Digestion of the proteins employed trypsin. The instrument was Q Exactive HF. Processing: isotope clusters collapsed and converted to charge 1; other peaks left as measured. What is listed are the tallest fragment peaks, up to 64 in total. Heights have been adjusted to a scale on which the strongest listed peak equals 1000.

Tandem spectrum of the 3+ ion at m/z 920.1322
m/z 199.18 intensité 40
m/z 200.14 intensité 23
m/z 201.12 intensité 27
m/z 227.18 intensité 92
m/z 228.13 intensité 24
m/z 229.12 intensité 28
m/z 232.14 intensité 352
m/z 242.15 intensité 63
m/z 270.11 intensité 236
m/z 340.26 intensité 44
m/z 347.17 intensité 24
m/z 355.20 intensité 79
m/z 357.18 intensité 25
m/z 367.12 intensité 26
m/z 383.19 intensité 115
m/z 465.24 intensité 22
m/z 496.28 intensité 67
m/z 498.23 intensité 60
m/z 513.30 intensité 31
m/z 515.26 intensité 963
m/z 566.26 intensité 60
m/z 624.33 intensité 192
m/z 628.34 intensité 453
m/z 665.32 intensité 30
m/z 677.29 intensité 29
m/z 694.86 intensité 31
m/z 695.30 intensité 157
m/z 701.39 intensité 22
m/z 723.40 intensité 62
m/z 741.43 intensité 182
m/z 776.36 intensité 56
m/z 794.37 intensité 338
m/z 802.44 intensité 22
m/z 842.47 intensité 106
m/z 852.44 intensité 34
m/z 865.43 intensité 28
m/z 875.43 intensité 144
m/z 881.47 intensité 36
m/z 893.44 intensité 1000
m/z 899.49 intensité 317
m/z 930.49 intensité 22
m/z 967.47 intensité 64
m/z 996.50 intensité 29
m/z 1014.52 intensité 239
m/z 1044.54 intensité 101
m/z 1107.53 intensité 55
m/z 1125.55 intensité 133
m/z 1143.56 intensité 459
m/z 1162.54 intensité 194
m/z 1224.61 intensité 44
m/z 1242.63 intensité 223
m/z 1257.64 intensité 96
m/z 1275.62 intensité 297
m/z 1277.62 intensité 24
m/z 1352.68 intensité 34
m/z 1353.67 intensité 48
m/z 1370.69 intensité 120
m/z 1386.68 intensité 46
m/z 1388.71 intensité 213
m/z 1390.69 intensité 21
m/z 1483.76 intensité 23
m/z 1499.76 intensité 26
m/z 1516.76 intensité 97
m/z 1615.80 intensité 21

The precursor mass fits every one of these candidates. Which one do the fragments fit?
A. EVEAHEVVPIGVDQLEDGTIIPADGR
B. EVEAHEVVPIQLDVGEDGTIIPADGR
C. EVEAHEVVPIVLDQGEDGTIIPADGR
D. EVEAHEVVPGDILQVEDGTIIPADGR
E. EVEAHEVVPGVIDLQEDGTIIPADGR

D: EVEAHEVVPGDILQVEDGTIIPADGR.

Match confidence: 99%
Peak identities: 232.14 y2; 347.17 y3; 515.26 y5; 628.34 y6; 741.43 y7; 842.47 y8; 899.49 y9; 1014.52 y10; 1143.56 y11; 1242.63 y12; 1370.69 y13; 229.12 b2; 566.26 b5; 695.30 b6; 794.37 b7; 893.44 b8; 1162.54 b11; 1275.62 b12; 1388.71 b13; 694.86 b13^2+; 1516.76 b14; 498.23 y5-17; 996.50 y10-18; 1125.55 y11-18; 1224.61 y12-18; 1352.68 y13-18; 1353.67 y13-17; 677.29 b6-18; 776.36 b7-18; 875.43 b8-18; 201.12 a2; 199.18 IL-28 internal; 200.14 QV-28 internal; 227.18 IL internal; 228.13 QV internal; 242.15 LQ internal; 270.11 PGD internal; 357.18 QVE internal; 383.19 PGDI internal; 465.24 HEVV internal; 496.28 PGDIL internal; 624.33 PGDILQ internal